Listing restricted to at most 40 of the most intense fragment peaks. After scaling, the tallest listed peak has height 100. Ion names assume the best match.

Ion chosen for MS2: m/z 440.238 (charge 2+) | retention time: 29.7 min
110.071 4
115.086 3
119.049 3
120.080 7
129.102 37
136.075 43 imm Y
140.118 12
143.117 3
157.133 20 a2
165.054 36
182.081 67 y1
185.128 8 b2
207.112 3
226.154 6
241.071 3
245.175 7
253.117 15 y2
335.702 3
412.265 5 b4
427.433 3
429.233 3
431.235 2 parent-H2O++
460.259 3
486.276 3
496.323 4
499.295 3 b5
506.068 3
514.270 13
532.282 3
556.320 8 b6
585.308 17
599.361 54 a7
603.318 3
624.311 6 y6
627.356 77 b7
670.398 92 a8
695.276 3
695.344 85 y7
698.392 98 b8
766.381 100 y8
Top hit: LAARSGAAY
Confidence: near certain, 99%
Elemental formula: C38H62N12O12
Matched intensity: 79%
Backbone bonds with an ion: 8 of 8
Source protein: Tetraspanin-10 (TSPAN10, Q9H1Z9)
Protein positions: 319-327
Measured neutral mass: 878.461 Da
Order taken from the database: none

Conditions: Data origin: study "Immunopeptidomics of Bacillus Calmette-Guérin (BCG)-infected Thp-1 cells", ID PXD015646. Conditions of this sample: organism: Homo sapiens infected with Mycobacterium bovis BCG; strain: THP-1; material: macrophage-like cells (PMA-differentiated); treatment: infection with BCG-GFP; extract: HLA class I-bound peptides (W6/32 immunoprecipitation); fraction: pooled odd HPLC fractions. The analysis was done without digesting the sample with a protease. Analysis was carried out on Orbitrap Fusion Lumos.